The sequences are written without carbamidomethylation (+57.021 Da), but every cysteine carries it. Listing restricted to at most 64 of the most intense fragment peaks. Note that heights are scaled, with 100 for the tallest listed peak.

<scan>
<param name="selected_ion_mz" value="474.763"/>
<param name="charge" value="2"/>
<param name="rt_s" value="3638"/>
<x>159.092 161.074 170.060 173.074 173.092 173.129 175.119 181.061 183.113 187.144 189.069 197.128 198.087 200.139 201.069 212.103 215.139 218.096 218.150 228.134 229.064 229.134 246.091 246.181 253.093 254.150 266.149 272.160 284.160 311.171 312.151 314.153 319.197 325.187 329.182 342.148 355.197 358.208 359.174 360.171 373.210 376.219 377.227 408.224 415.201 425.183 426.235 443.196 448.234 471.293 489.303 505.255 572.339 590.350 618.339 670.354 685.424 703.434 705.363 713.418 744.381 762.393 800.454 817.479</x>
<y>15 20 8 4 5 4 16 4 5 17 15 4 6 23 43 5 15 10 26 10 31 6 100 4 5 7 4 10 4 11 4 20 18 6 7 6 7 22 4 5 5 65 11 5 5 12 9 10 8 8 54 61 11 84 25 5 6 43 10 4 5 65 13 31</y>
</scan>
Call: MNITIGTAK [secure, 99%]
Mods: none; Chemical formula: C40H73N11O13S; Calculated mass: 947.5110 Da; Backbone bonds with an ion: 7 of 8; Neutral mass: 947.511 Da
Fragment matches: 218.15 = y2 +AK | 319.20 = y3 +T | 376.22 = y4 +G | 489.30 = y5 +I | 590.35 = y6 +T | 703.43 = y7 +I | 817.48 = y8 +N | 246.09 = b2 +MN | 359.17 = b3 +I | 200.14 = y2-H2O | 358.21 = y4-H2O | 471.29 = y5-H2O | 572.34 = y6-H2O | 685.42 = y7-H2O | 800.45 = y8-NH3 | 229.06 = b2-NH3 | 342.15 = b3-NH3 | 443.20 = b4-NH3 | 218.10 = a2 | 173.09 = internal-TA | 187.14 = internal-IT-CO | 197.13 = internal-IT-H2O | 215.14 = internal-IT | 228.13 = internal-NI | 254.15 = internal-TIG-H2O | 272.16 = internal-TIG | 311.17 = internal-NIT-H2O | 329.18 = internal-NIT | 373.21 = internal-TIGT
Likely co-fragmented peptide: GMGSLGAMAR/2 at m/z 475.73, with 175.12 = y1 | 189.07 = b2 | 448.23 = y4 | 505.26 = y5 | 618.34 = y6 | 762.39 = y8

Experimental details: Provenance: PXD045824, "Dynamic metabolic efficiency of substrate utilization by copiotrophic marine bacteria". Species in the dataset: Alteromonas macleodii and Ruegeria pomeroyi DSS-3. Sample conditions: strain: DSS-3; material: cells; medium: glucose + acetate. The sample was digested using trypsin. Recorded on Orbitrap Fusion.